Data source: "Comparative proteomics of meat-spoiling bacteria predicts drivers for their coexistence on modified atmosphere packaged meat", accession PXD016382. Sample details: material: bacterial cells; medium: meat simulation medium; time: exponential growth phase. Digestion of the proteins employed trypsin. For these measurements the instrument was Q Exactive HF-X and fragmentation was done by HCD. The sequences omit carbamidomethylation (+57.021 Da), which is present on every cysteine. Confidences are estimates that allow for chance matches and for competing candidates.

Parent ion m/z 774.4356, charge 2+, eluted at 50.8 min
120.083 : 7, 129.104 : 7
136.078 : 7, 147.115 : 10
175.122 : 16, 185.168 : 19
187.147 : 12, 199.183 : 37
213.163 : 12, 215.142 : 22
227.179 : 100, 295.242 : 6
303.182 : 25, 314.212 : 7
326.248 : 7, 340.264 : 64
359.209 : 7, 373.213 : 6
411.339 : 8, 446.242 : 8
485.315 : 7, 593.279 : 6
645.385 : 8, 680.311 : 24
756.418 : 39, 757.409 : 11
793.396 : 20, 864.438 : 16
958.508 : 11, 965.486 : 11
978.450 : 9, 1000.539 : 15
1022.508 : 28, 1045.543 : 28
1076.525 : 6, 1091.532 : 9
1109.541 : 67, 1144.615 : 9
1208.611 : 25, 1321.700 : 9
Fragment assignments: 227.179 b2, 1109.541 y11, 340.264 b3, 199.183 a2, 1045.543 y11-CH4SO, 1022.508 y10, 1208.611 y12, 680.311 y6, 793.396 y7, 185.168 int LV-CO, 864.438 y8, 175.122 y1, 213.163 int LV, 958.508 y10-CH4SO, 965.486 y9, 1144.615 y12-CH4SO, 1091.532 y11-H2O, 1321.700 y13, 446.242 y4, 359.209 y3, 326.248 int LLV, 373.213 int TALS, 593.279 y5
Match: LLLVSGTALSM(+15.99)SPSR
Reliability: 99%
Other possibilities: none
PTMs: oxidation on M11; Calculated mass: 1546.8389 Da; Intensity explained: 72%; Bond coverage: 12 of 14; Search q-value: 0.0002; Protein: 5-dehydro-2-deoxygluconokinase (iolC, A0A1D2KH85); Organism: Brochothrix thermosphacta; Residues the ladder does not order: P13-S14